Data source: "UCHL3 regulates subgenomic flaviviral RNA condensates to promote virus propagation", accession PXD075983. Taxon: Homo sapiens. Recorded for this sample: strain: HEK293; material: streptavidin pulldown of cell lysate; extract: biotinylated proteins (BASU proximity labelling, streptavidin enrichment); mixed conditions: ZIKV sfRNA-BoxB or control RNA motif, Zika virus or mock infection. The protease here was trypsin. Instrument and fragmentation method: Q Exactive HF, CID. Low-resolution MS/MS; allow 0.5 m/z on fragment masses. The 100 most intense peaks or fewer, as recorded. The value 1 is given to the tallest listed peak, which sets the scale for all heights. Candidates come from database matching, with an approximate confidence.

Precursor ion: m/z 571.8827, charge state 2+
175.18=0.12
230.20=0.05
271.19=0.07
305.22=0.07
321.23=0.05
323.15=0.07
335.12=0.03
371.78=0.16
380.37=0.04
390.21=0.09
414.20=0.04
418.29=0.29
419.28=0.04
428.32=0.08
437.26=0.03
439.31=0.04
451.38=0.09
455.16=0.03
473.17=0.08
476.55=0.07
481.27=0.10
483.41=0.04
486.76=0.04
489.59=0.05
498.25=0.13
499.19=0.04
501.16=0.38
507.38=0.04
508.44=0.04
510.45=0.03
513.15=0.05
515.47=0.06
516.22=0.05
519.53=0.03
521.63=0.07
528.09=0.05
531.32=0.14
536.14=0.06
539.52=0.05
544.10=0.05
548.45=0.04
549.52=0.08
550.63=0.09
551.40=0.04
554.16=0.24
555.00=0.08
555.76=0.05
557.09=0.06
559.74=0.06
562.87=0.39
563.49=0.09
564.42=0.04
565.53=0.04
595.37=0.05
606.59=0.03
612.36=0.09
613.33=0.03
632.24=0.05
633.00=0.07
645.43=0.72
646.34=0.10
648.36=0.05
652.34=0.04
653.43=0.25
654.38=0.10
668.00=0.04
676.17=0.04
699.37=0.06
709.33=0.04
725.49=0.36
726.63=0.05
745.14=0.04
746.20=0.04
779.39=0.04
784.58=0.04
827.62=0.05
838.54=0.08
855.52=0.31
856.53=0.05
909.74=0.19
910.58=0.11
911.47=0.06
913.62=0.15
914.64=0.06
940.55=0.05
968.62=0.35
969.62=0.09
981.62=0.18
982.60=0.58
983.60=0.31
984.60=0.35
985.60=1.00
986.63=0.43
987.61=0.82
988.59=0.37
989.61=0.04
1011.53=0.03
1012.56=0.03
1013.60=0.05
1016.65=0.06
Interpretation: (+304.21)-LLNPLIR
Certainty: 90%
Mods: a TMTpro tag on the N-terminus
Theoretical neutral mass: 1141.7508 Da
Precursor error: +0.1 ppm
Cleavages seen: 5 of 6
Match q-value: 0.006
Neutral mass: 1141.751 Da
Ion assignments: 175.18 y1, 271.19 y2-NH3, 390.21 a1, 418.29 b1, 419.28 b1 isotope, 481.27 y4-NH3, 498.25 y4, 499.19 y4 isotope, 531.32 b2, 562.87 parent-H2O++, 595.37 y5-NH3, 612.36 y5, 613.33 y5 isotope, 645.43 b3, 646.34 b3 isotope, 725.49 y6, 726.63 y6 isotope, 838.54 b5-NH3, 855.52 b5, 856.53 b5 isotope, 968.62 b6, 969.62 b6 isotope